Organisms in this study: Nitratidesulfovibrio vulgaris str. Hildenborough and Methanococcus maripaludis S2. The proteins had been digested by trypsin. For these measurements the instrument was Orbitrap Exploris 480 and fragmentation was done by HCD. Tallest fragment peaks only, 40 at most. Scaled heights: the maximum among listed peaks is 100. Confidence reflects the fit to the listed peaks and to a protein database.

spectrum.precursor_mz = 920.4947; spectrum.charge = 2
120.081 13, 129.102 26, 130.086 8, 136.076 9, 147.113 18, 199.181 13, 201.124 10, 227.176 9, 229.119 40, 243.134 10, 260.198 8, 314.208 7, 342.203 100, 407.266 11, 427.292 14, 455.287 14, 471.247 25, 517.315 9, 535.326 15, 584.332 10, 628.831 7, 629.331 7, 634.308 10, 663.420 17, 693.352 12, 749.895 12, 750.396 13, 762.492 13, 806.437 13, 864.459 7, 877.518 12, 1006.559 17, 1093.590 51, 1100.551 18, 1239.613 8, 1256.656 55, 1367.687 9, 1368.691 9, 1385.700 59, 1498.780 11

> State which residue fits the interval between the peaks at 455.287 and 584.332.
The step is 129.045; glutamate (E) has residue mass 129.043 and matches it.

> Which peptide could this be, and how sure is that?
IDLIEYSEDVKQFIK
Probability correct: 99%

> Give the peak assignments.
mz,ion
120.081,F immonium
129.102,y1-18
130.086,y1-17
136.076,Y immonium
147.113,y1
199.181,int. LI-28
201.124,a2
227.176,int. LI
229.119,b2
243.134,int. IE
260.198,y2
314.208,a3
342.203,b3
407.266,y3
427.292,a4
455.287,b4
471.247,int. DLIE
517.315,y4-18
535.326,y4
584.332,b5
628.831,y10^2
629.331,y10^2+i
663.420,y5
693.352,y11^2
749.895,y12^2
750.396,y12^2+i
762.492,y6
806.437,y13^2
877.518,y7
1006.559,y8
1093.590,y9
1256.656,y10
1367.687,y11-18
1368.691,y11-18+i
1385.700,y11
1498.780,y12